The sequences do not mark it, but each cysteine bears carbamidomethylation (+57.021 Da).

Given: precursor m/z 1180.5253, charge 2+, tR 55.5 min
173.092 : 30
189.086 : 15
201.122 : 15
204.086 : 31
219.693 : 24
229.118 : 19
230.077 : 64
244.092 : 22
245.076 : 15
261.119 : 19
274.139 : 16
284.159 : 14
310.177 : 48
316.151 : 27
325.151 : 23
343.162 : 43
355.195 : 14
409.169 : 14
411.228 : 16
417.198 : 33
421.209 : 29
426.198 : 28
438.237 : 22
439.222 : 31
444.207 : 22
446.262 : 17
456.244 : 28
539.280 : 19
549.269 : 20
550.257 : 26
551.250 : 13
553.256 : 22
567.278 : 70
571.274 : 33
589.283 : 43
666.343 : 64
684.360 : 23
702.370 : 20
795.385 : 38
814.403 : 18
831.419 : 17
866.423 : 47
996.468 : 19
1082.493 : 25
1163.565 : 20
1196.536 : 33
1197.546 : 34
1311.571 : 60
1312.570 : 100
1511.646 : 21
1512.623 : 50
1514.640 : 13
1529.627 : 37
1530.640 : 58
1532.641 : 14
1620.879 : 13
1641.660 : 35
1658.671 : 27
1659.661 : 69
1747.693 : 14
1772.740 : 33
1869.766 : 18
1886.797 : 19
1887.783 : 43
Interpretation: TATSLDLEW(diox)DNSEAEVQEYK, fairly confident, 90%
Modified residues: dioxidation on W9
Precursor error: +0.9 ppm
Explained intensity: 64%
Bonds covered: 15 of 19
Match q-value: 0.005
Species: Homo sapiens
Residues whose order the peaks leave open: T1-A2, S4-L5, S12-E13, Y19-K20
Fragment assignments: 173.092 = b2; 189.086 = internal TS; 201.122 = internal SL; 229.118 = internal LD; 230.077 = internal DN; 274.139 = b3; 310.177 = y2; 316.151 = internal SLD; 343.162 = b4-H2O; 417.198 = internal TSLD; 421.209 = y3-H2O; 439.222 = y3; 456.244 = b5-H2O; 549.269 = y4-H2O; 550.257 = y4-NH3; 567.278 = y4; 571.274 = b6-H2O; 589.283 = b6; 666.343 = y5; 684.360 = b7-H2O; 702.370 = b7; 795.385 = y6; 831.419 = b8; 866.423 = y7; 1082.493 = y9; 1196.536 = y10; 1197.546 = y10 13C; 1311.571 = y11; 1511.646 = y12-H2O; 1512.623 = y12-NH3; 1529.627 = y12; 1530.640 = y12 13C; 1641.660 = y13-NH3; 1658.671 = y13; 1869.766 = y15-NH3; 1886.797 = y15

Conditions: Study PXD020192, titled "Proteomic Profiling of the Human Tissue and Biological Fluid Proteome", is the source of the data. Sample: Homo sapiens. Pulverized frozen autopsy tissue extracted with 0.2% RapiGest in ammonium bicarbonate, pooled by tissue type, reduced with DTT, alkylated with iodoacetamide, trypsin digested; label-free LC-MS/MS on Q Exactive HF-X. Sample conditions: material: frontal cortex; clinical group: normal. The proteins underwent trypsin digestion. Acquired with HCD fragmentation.